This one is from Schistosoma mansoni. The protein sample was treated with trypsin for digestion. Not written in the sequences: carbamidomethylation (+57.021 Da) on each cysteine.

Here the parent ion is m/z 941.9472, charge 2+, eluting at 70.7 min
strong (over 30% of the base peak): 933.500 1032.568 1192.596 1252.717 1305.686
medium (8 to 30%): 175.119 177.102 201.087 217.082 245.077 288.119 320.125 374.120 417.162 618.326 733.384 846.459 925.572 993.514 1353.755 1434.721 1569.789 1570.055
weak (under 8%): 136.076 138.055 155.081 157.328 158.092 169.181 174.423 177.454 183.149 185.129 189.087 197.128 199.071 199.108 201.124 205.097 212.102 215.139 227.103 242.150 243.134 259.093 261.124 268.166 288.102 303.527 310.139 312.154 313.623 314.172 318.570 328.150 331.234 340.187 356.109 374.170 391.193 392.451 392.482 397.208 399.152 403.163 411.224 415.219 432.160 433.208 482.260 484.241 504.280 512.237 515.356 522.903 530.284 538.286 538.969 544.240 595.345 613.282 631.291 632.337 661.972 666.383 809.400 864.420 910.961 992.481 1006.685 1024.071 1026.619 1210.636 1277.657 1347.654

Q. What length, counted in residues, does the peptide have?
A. The peptide is 16 residues long.

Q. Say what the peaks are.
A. y1-NH3 158.092, y1 175.119, a2 177.102, LT-H2O internal 197.128, SL internal 201.124, b2 205.097, LT internal 215.139, QL internal 242.150, EL internal 243.134, DE internal 245.077, EE internal 259.093, b3 320.125, DEE-H2O internal 356.109, DEE internal 374.120, y3-NH3 374.170, y3 391.193, ELC internal 403.163, y4 504.280, y5 632.337, y6 733.384, y7 846.459, y8 933.500, y9 1032.568, y10 1192.596, y11 1305.686, y12 1434.721

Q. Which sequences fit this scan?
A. GFDEELCVSLTQLTDR (firm, 99%)
Likely interfering peptide: SEAELTPETPLEAALALK/2 at m/z 942.00, with b2 217.082, b3 288.119, y3 331.234, b4 417.162, y5 515.356, b6 631.291, y9 925.572, y10 1026.619, y12 1252.717, y13 1353.755